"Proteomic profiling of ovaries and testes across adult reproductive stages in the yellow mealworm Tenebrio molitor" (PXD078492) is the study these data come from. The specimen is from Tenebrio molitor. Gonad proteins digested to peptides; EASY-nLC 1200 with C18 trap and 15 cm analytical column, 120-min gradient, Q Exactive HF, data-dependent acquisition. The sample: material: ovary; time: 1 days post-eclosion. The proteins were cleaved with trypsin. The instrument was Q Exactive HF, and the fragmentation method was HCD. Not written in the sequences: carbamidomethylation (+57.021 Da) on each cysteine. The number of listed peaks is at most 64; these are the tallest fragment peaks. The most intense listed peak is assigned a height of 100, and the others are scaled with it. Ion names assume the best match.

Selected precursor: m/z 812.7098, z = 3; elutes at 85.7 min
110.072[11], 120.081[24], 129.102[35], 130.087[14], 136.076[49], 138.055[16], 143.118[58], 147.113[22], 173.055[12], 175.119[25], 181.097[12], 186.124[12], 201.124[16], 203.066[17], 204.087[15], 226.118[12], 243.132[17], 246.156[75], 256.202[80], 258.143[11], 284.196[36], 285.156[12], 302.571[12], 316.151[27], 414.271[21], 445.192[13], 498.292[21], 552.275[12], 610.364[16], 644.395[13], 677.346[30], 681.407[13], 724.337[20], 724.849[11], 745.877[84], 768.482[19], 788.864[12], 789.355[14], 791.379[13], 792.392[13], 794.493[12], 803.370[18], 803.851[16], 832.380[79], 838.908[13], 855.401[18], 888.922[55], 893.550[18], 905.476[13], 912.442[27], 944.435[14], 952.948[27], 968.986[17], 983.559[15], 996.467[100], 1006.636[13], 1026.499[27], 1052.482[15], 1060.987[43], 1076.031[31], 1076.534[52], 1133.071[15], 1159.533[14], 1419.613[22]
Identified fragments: 175.119 y1, 246.156 y2, 181.097 y3++, 552.275 y9++, 724.337 y12++, 788.864 y13++, 832.380 y14++, 888.922 y15++, 952.948 y16++, 996.467 y17++, 1060.987 y18++, 203.066 b2, 316.151 b3, 445.192 b4, 944.435 y16-NH3++, 1052.482 y18-NH3++
Best hit: SDLESQLSETQDRLSQEEDAR 0.99
PTMs: none | Monoisotopic mass: 2435.1048 Da | Intensity explained: 34% | Source protein: Myosin heavy chain, muscle (GEV33_005107, A0A8J6HQ90) | Residues the ladder does not order: S1-D2, T10-D12, R13-E18